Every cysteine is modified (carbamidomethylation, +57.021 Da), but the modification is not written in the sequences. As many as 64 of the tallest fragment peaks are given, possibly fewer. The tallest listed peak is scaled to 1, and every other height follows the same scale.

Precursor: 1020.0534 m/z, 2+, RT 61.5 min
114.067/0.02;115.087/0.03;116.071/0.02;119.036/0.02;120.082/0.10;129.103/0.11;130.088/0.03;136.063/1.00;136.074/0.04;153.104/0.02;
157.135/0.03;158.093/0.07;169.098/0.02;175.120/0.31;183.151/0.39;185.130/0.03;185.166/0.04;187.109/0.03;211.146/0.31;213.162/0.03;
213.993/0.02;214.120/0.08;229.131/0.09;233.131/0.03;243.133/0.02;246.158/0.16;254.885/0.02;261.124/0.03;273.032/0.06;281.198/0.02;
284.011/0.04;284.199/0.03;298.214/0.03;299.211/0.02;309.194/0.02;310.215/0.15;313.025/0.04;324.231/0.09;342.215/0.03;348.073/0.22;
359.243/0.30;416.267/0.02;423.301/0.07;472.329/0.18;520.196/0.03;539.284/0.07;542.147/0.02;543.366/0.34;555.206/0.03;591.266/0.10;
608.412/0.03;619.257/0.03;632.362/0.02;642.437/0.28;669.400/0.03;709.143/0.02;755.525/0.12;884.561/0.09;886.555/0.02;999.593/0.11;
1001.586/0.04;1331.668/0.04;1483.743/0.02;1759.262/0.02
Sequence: [Carbamyl]-GKLPIVNDCDELVAIIAR
Confidence: 99%
Mods: carbamylation on the N-terminus
Elemental formula: C88H151N25O28S
Theoretical neutral mass: 2038.0881 Da
Explained intensity: 43%
Bonds covered: 11 of 17
Protein match: Inosine-5'-monophosphate dehydrogenase 1 (IMPDH1, P20839)
Protein's organism: Homo sapiens
Precursor neutral mass: 2038.092 Da
Residues whose order the peaks leave open: G1-K2, P4-C9
Marked peaks: y(1) (175.120), y(2) (246.158), y(3) (359.243), y(4) (472.329), y(5) (543.366), y(6) (642.437), y(7) (755.525), y(8) (884.561), y(9) (999.593), b(2) (229.131), b(3) (342.215), y(1)-NH3 (158.093), internal LVA (284.199), internal AII (298.214), internal PIV (310.215), internal LPI (324.231), internal LPIV (423.301), internal PIVND (539.284)

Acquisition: Organism of origin: Homo sapiens. Peptides were generated by digestion with trypsin. How were the ions fragmented? By HCD.